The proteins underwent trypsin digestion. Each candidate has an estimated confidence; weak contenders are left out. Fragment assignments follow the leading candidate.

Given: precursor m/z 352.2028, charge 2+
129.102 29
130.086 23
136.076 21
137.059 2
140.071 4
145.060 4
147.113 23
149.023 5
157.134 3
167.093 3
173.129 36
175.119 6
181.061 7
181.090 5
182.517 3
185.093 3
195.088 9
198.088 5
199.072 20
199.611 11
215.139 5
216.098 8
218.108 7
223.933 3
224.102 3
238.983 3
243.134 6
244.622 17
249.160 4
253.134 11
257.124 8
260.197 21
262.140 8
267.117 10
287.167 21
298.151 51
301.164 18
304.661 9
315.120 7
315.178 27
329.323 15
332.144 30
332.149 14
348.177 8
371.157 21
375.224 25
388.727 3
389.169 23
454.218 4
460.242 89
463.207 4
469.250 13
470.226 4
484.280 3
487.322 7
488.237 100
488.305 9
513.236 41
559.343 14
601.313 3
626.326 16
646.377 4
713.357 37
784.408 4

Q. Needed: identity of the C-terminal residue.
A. Residue: lysine (K).

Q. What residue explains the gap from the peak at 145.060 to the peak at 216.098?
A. Peak-to-peak difference 71.038; matches alanine (A), residue mass 71.037.

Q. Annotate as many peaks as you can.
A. y_1-H2O+ 129.102, y_6-NH3++ 315.178, y_3+ 375.224, y_1-NH3+ 130.086, y_1+ 147.113, y_5+ 559.343, y_4+ 488.305, b_3+ 216.098, y_2+ 262.140, b_3-H2O+ 198.088, b_2+ 145.060, y_6+ 646.377

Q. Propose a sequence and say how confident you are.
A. {"GSALIDK": "very strong, 99%"}

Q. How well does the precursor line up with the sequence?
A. Computed m/z 352.2029, giving -0.2 ppm error.

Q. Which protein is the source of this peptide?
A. MlaD family protein (RGC53_01655, A0AAW8XDN6, Helicobacter pylori), residues 251 to 257 (shared; other genes: 22).